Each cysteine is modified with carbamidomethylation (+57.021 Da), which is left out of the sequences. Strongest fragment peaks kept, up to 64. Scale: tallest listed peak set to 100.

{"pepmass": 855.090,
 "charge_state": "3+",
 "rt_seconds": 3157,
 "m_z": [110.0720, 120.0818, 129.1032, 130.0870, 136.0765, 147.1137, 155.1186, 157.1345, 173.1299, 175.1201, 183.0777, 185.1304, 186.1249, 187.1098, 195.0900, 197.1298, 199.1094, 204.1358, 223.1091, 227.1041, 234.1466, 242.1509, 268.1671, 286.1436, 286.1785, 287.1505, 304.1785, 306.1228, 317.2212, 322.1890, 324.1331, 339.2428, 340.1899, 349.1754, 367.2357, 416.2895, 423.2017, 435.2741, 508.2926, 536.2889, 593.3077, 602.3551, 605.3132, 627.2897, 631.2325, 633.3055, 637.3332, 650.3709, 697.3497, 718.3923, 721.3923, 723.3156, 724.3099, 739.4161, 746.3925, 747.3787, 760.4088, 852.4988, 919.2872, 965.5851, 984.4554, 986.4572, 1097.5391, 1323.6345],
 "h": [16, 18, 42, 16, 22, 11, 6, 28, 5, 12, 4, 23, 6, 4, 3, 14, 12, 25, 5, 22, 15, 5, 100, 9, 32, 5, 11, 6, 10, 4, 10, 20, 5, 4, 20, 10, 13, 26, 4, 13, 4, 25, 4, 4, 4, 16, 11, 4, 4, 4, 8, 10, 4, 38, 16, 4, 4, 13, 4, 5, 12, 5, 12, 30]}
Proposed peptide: (+42.01)-SSSYSQQIFRPCDLIHGEVLGK [fairly confident, 90%]
Mods: acetylation on the N-terminus
Formula: C112H175N31O36S
Monoisotopic mass: 2562.2537 Da
Backbone bonds with an ion: 9 of 21
Species: Homo sapiens
Precursor neutral mass: 2562.248 Da
Residues whose order the peaks leave open: S1-P11, C12-D13, G17-E18
Peak identities: [(110.0720, "Imm-H"), (120.0818, "Imm-F"), (129.1032, "y1-H2O"), (130.0870, "y1-NH3"), (136.0765, "Imm-Y"), (147.1137, "y1"), (186.1249, "y2-H2O"), (187.1098, "y2-NH3"), (204.1358, "y2"), (286.1436, "int GEV"), (306.1228, "int HGE-H2O"), (317.2212, "y3"), (324.1331, "int HGE"), (416.2895, "y4"), (423.2017, "int HGEV"), (602.3551, "y6"), (739.4161, "y7"), (852.4988, "y8"), (965.5851, "y9"), (1323.6345, "b11")]

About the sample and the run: This one is from Homo sapiens. The experiment used HCD for fragmentation.